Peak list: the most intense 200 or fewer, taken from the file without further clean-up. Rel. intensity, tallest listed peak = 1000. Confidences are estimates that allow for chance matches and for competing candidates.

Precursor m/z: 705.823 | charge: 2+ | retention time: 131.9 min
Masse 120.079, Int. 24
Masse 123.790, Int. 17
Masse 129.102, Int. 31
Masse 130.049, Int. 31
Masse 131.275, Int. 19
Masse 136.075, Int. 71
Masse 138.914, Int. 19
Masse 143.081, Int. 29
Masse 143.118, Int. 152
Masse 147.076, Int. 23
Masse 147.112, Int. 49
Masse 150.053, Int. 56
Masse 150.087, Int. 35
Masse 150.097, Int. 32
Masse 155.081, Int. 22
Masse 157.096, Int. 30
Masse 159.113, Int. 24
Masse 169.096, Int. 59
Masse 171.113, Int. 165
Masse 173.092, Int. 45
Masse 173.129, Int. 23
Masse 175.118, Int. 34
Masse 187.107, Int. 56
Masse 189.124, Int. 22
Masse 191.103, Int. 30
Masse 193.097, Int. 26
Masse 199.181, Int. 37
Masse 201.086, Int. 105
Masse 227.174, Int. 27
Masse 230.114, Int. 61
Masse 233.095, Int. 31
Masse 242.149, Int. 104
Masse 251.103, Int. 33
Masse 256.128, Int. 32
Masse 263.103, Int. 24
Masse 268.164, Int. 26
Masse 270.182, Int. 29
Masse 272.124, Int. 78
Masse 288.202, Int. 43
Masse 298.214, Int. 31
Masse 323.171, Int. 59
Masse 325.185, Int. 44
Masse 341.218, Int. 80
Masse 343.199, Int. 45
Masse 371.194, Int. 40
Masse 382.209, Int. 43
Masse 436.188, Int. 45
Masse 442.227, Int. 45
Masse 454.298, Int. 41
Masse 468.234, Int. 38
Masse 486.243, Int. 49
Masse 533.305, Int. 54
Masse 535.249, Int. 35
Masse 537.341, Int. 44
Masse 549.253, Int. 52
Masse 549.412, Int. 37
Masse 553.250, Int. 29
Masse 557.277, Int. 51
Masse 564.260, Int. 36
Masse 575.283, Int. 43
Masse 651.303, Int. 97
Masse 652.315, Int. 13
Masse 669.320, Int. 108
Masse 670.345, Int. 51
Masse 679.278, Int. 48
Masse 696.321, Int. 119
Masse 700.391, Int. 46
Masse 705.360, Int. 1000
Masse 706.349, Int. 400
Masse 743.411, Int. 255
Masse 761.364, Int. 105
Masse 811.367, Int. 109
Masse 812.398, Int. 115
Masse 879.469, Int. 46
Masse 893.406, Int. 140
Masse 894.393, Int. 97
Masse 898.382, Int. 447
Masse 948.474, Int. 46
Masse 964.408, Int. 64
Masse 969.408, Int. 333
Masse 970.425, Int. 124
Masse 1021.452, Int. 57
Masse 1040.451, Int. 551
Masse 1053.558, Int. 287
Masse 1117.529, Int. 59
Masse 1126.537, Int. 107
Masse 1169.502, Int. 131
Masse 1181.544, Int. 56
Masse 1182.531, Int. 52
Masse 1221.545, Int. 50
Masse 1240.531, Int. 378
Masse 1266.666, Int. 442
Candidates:
#1 AVAEAASDFSDEAK [99%]
Modifications: none | Theoretical neutral mass: 1409.6311 Da | Matched intensity: 33% | Backbone bonds with an ion: 8 of 13 | Protein: PTS mannose transporter subunit IIABC (APY09_06090, A0A0V8RSK9) | Position in protein: 522-535 | Organism: Schaalia odontolytica | Specificity: one end was not made by the enzyme | Stretches of unproven order: A1-V2, S7-D8, S10-A13
Peak labels: y1 = 147.112 | y5 = 549.253 | y6 = 696.321 | y8 = 898.382 | y9 = 969.408 | y10 = 1040.451 | y11 = 1169.502 | y12 = 1240.531 | b2 = 171.113 | b3 = 242.149 | b4 = 371.194 | b5 = 442.227 | y1-H2O = 129.102 | a2 = 143.118 | a4 = 343.199 | int. AAS = 230.114 | int. AEA = 272.124 | immonium F = 120.079

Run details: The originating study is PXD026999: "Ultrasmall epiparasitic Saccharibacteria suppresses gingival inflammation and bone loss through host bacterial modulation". Material from Schaalia odontolytica was analysed. Proteins were proteolysed with trypsin. Instrument for these spectra: Orbitrap Fusion.